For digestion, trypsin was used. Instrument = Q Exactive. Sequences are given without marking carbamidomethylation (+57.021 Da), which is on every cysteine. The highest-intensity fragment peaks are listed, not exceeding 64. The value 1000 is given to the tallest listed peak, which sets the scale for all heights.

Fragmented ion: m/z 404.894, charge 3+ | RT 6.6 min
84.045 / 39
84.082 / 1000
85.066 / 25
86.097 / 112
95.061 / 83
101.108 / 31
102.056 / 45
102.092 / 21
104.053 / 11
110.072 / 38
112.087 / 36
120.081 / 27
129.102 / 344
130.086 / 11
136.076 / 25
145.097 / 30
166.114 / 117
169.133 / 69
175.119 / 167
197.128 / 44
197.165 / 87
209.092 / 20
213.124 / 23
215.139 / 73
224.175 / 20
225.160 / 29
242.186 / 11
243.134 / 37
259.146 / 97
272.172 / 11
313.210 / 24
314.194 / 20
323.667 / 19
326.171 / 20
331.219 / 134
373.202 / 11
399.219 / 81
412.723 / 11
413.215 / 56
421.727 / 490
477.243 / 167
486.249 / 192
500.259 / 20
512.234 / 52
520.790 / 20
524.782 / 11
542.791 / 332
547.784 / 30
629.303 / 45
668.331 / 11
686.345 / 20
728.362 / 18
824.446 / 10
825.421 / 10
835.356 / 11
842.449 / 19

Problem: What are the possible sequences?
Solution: {"KLEPVEADRR": 0.99}

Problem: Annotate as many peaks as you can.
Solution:
| m/z | ion |
|---|---|
| 175.119 | y(1) |
| 331.219 | y(2) |
| 166.114 | y(2) 2+ |
| 259.146 | y(4) 2+ |
| 323.667 | y(5) 2+ |
| 373.202 | y(6) 2+ |
| 842.449 | y(7) |
| 421.727 | y(7) 2+ |
| 486.249 | y(8) 2+ |
| 542.791 | y(9) 2+ |
| 242.186 | b(2) |
| 313.210 | y(2)-H2O |
| 314.194 | y(2)-NH3 |
| 500.259 | y(4)-NH3 |
| 629.303 | y(5)-NH3 |
| 728.362 | y(6)-NH3 |
| 825.421 | y(7)-NH3 |
| 412.723 | y(7)-H2O 2+ |
| 413.215 | y(7)-NH3 2+ |
| 477.243 | y(8)-H2O 2+ |
| 224.175 | b(2)-H2O |
| 225.160 | b(2)-NH3 |
| 101.108 | a(1) |
| 399.219 | prec-NH3 3+ |
| 169.133 | int PV-CO |
| 197.128 | int PV |
| 215.139 | int LE-CO |
| 243.134 | int LE |
| 326.171 | int EPV |
| 512.234 | int PVEAD |
| 668.331 | int PVEADR |
| 84.045 | Imm-E-H2O |
| 84.082 | Imm-K-NH3 |
| 86.097 | Imm-L/I |
| 102.056 | Imm-E |
| 112.087 | Imm-R-NH3 |

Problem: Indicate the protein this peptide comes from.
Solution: Lipoprotein (MXAN_3835, Q1D5Q6), residues 62 to 71.

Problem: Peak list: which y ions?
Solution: y1, y2, y4, y5, y6, y7, y8 and y9.

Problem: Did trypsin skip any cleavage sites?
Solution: Missed after K1 and R9; count 2.